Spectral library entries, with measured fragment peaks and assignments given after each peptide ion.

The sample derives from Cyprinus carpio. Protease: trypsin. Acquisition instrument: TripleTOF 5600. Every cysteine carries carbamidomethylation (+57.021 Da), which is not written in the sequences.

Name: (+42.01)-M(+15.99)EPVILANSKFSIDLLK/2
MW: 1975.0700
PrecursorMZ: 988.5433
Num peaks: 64
136.08 13
157.06 12
169.13 25
175.12 19
197.13 18
229.12 18
242.15 19
280.17 25
298.17 30
310.21 31 internal-PVI
311.18 18
326.17 19 internal-EPV
352.15 24 b3-CH4SO
357.21 24
393.26 19
398.17 43
400.21 24
473.28 19
475.23 24
515.22 68 b4
582.32 25
588.31 26
610.32 18
614.32 19
615.34 24
621.33 40
628.29 30 b5
688.42 30 y6
689.35 57
742.41 18
802.46 57
803.44 25
826.35 19
829.50 45 y15 2+
869.53 30
956.53 25
960.55 19
963.58 31 y8
1032.59 36 y9-H2O
1050.64 24 y9
1089.58 55
1116.51 18
1129.60 24
1129.68 25
1138.18 18
1149.56 25
1164.66 57 y10
1166.57 18
1235.61 12
1235.70 68 y11
1285.74 18
1298.69 24
1335.61 12
1348.78 100 y12
1404.67 19
1444.80 18
1448.76 19
1461.86 18 y13
1461.94 12
1539.79 24 b14-CH4SO
1603.79 18 b14
1657.95 12
1658.02 18 y15
1798.86 12
Match probability: 0.99

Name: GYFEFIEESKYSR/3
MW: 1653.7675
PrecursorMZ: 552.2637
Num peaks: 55
120.08 28 immonium F
129.10 13
136.08 16
147.11 4
193.10 38 a2
201.12 7
216.13 4 internal-SK
221.09 15 b2
231.11 6
233.16 10
249.12 18 internal-FE-CO
259.11 4 internal-FE-H2O
261.16 7 internal-FI
277.12 39 internal-FE
323.14 4
372.19 6 internal-EFI-H2O
390.20 4 internal-EFI
424.19 14
425.21 21 y3
440.72 6 y7-H2O 2+
449.72 7 y7 2+
473.27 4
506.26 14 y8 2+
535.22 4
542.32 6
543.33 5
579.80 19 y9 2+
635.31 16 y10-H2O 2+
640.35 27 y5
644.32 24 y10 2+
676.37 5
705.36 6
717.85 30 y11 2+
751.41 4
769.38 38 y6
770.40 8
770.45 4
863.42 4
880.40 4 y7-H2O
881.41 6 y7-NH3
898.43 100 y7
949.56 3
979.51 3
993.49 3 y8-H2O
1011.50 27 y8
1041.54 3
1099.57 3
1141.54 3 y9-NH3
1141.60 2
1158.58 22 y9
1159.54 1
1159.61 1
1287.63 6 y10
1398.67 6
1489.71 2
Match probability: 0.99

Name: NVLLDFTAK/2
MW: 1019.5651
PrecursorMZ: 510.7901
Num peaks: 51
120.08 11 immonium F
129.10 33
141.10 11
147.12 22 y1
169.11 11
175.12 11
186.13 70 a2
199.18 15
201.12 11 y2-NH3
214.12 11 b2
243.14 14
268.17 11
309.14 8
317.18 11
319.20 14 y3
345.22 8
346.15 15
358.19 14
435.27 11
459.22 15
466.27 15 y4
493.76 8
507.30 10
550.31 14
551.29 11
581.30 25 y5
590.32 11
598.28 8
619.31 11
694.37 45 y6
709.32 11
747.37 7
772.43 7
789.44 7 y7-H2O
799.43 11
807.46 100 y7
816.41 7
843.43 7
880.50 7
906.53 7 y8
916.50 11
943.57 7
955.41 11
1070.53 7
1130.58 4
1130.64 1
1347.60 4
1406.66 4
1501.73 4
1540.63 4
1545.51 4
Match probability: 0.99